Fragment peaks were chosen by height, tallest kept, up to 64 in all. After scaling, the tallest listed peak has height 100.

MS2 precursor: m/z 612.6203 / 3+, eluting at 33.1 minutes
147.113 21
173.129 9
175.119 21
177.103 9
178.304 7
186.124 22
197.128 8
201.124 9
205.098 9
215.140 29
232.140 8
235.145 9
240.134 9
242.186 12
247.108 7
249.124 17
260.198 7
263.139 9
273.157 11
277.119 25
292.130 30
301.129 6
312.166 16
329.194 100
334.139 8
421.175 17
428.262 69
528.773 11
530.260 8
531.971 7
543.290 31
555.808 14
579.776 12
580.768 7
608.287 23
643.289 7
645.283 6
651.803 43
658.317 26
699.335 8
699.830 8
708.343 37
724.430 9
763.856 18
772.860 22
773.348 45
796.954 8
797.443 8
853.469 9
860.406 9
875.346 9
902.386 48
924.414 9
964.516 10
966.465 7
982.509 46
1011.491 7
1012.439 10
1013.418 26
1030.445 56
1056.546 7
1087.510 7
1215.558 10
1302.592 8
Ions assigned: 173.129 [internal-LS-CO], 175.119 [y1+], 177.103 [internal-GF-CO], 186.124 [internal-GK], 197.128 [internal-VP], 201.124 [internal-LS], 205.098 [internal-GF], 232.140 [y2+], 249.124 [internal-FE-CO], 263.139 [y5-H2O++], 273.157 [internal-SGK], 277.119 [internal-FE], 292.130 [b3+], 312.166 [y3-NH3+], 329.194 [y3+], 334.139 [internal-GFE], 421.175 [b4+], 428.262 [y4+], 543.290 [y5+], 579.776 [y10++], 580.768 [b11-H2O++], 608.287 [y11++], 643.289 [y12-NH3++], 651.803 [y12++], 658.317 [y6+], 699.335 [y13-H2O++], 699.830 [y13-NH3++], 708.343 [y13++], 763.856 [y14-H2O++], 772.860 [y14++], 773.348 [y7+], 902.386 [y8+], 1012.439 [y9-H2O+], 1013.418 [y9-NH3+], 1030.445 [y9+], 1215.558 [y11+], 1302.592 [y12+]
Likeliest peptide: SGFELSGKQEDDDVPGR (99%)
Mods: none | Elemental formula: C76H118N22O31 | Calculated monoisotopic mass: 1834.8333 Da | Mass error: +3.1 ppm | Share of listed intensity explained: 74% | Cleavages seen: 14 of 16 | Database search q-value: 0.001

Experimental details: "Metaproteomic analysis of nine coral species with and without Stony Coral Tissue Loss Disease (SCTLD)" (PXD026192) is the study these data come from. Experimental condition: organism: Pseudodiploria clivosa; material: coral nubbin (tissue with skeleton). Proteins were cut into peptides with trypsin. Spectrometer: Orbitrap Fusion Lumos.